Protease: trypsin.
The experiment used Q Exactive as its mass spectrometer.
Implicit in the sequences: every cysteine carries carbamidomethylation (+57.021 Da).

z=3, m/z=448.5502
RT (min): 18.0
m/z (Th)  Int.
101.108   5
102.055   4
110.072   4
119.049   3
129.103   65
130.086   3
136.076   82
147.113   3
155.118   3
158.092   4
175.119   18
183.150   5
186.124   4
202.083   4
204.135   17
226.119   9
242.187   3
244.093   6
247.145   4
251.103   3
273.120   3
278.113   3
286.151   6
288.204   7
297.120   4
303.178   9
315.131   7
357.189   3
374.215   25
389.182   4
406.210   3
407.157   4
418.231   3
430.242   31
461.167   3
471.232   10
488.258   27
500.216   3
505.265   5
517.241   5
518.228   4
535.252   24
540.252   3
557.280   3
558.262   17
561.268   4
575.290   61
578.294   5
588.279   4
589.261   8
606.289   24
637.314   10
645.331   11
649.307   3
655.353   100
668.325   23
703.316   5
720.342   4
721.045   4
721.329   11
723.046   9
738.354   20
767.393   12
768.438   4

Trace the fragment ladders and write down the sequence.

The precursor has m/z 448.5502 and charge 3+, which gives a neutral mass of 1342.629 Da.

y series, C-terminal residue first, counted from water plus a proton (19.018):
y1 175.119: +156.101 = R
y2 303.178: +128.059 = Q
y3 374.215: +71.037 = A
y4 488.258: +114.043 = N
y5 575.290: +87.032 = S
y6 738.354: +163.064 = Y
Spacing between the final y ion and MH+: 605.28 = unidentified residues

We read the b series from the N-terminus, starting from a proton (1.007):
b ion 406.210: +405.203 = unidentified residues
b ion 535.252: +129.042 = E
b ion 606.289: +71.037 = A

What the steps support is (405.203 Da)EAYSNAQR; they leave the rest open.

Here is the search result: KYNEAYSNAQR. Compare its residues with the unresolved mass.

Gap 405.203 -> KYN (405.201)
Calculated mass 1342.627 Da; observed 1342.629 Da.

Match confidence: near certain, 99%
Matched peaks:
136.076 → immonium Y
575.290 → y(5)+
488.258 → y(4)+
374.215 → y(3)+
535.252 → b(4)+
606.289 → b(5)+
738.354 → y(6)+
175.119 → y(1)+
558.262 → y(5)-NH3+
721.329 → y(6)-NH3+
471.232 → y(4)-NH3+
303.178 → y(2)+
589.261 → b(5)-NH3+
315.131 → NEA internal
286.151 → y(2)-NH3+
244.093 → NE internal
578.294 → a(5)+
517.241 → b(4)-H2O+
101.108 → a(1)+
588.279 → b(5)-H2O+
102.055 → immonium E
407.157 → YNE internal
202.083 → SN internal
297.120 → NEA-H2O internal
720.342 → y(6)-H2O+
158.092 → y(1)-NH3+
518.228 → b(4)-NH3+
389.182 → b(3)-NH3+
406.210 → b(3)+
557.280 → y(5)-H2O+
251.103 → YS internal
357.189 → y(3)-NH3+
273.120 → SNA internal
278.113 → YN internal
Probably mixed in: KVYSVDGK (2+, m/z 448.25): y(1)+ 147.113, y(2)+ 204.135, y(4)+ 418.231, y(5)+ 505.265, y(6)+ 668.325, y(7)+ 767.393